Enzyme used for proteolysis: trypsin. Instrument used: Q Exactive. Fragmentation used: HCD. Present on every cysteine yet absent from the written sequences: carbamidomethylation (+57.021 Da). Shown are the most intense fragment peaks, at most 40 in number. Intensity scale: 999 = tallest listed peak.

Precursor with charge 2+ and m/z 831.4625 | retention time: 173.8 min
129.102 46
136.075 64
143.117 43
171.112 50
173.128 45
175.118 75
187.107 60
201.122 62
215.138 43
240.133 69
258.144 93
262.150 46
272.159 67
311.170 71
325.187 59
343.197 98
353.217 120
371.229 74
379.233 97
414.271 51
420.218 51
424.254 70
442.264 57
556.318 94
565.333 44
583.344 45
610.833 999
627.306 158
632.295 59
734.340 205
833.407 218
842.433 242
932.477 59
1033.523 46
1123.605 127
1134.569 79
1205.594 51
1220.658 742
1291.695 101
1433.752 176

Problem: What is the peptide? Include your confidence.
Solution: AVSIAPPALPLPSGESR - firm, 99%

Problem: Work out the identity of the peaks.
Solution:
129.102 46 ?
136.075 64 ?
143.117 43 a2
171.112 50 b2
173.128 45 SI-CO internal
175.118 75 y1
187.107 60 VS internal
201.122 62 SI internal
215.138 43 ?
240.133 69 b3-H2O
258.144 93 b3
262.150 46 y2
272.159 67 SIA internal
311.170 71 ?
325.187 59 ?
343.197 98 ?
353.217 120 b4-H2O
371.229 74 b4
379.233 97 IAPP internal
414.271 51 a5
420.218 51 ?
424.254 70 b5-H2O
442.264 57 b5
556.318 94 ?
565.333 44 ?
583.344 45 ?
610.833 999 y12^2
627.306 158 ?
632.295 59 y6
734.340 205 ?
833.407 218 ?
842.433 242 y8
932.477 59 ?
1033.523 46 ?
1123.605 127 y11
1134.569 79 ?
1205.594 51 ?
1220.658 742 y12
1291.695 101 y13
1433.752 176 ?

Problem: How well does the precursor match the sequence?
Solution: Error -2.6 ppm vs. calculated m/z 831.4647.

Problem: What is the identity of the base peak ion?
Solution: You are looking at y12^2 at m/z 610.833, which corresponds to the last 12 residues (PPALPLPSGESR), charge 2+.